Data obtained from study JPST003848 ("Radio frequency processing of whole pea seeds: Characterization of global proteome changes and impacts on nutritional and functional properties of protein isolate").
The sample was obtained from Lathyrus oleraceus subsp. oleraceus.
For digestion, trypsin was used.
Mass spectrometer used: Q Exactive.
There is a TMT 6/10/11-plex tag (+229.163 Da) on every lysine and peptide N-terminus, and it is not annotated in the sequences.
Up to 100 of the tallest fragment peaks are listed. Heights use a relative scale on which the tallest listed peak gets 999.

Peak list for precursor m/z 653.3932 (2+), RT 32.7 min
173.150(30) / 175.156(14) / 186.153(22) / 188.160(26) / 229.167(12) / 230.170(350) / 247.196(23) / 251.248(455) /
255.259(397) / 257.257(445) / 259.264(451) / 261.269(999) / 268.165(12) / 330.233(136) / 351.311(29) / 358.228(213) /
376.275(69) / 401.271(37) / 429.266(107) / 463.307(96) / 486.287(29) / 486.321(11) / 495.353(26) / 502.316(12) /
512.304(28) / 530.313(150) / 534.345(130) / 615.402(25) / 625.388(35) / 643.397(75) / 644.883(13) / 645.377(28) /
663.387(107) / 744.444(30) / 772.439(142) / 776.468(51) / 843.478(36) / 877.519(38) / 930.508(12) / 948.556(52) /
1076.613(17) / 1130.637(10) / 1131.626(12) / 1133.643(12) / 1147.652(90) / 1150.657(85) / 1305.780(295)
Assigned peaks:
y1+	376.275
y2+	463.307
y3+	534.345
y4+	663.387
y5+	776.468
y6+	877.519
y7+	948.556
b1+	358.228
b2+	429.266
b3+	530.313
b4+	643.397
b5+	772.439
b6+	843.478
b7+	930.508
y4-H2O+	645.377
b3-H2O+	512.304
b4-H2O+	625.388
a1+	330.233
a2+	401.271
a3+	502.316
a4+	615.402
a5+	744.444
prec-NH3++	644.883
prec+	1305.780
whole tag	230.170
Sequence: QATIEASK
Posterior probability: 99%
Molecular formula: C51[13C]8H102N12[15N]2O18
Theoretical neutral mass: 1304.7706 Da
Backbone bonds with an ion: 7 of 7
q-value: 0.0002